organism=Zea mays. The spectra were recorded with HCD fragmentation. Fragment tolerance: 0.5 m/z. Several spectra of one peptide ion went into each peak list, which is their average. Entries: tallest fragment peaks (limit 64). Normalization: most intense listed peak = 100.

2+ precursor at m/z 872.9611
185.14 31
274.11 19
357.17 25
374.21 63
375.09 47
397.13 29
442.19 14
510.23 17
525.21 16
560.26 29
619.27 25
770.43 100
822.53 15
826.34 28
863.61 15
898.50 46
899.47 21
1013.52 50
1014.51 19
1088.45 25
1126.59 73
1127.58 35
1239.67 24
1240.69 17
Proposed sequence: TTGDMILDKPLADIGGK (prob. 0.99)
PTMs: none | Chemical formula: C75H129N19O26S | Calculated mass: 1743.9077 Da | Residues the ladder does not order: T2-M5, P10-L11, A12-D13, I14-K17
Marked peaks:
b2-H2O: 185.14
y4-NH3 or b4-H2O: 357.17
y4: 374.21
y6: 560.26
b6: 619.27
y8: 770.43
y16++: 822.53
y9: 898.50
y9 isotope: 899.47
y10: 1013.52
y10 isotope: 1014.51
y11: 1126.59
y11 isotope: 1127.58
y12: 1239.67
y12 isotope: 1240.69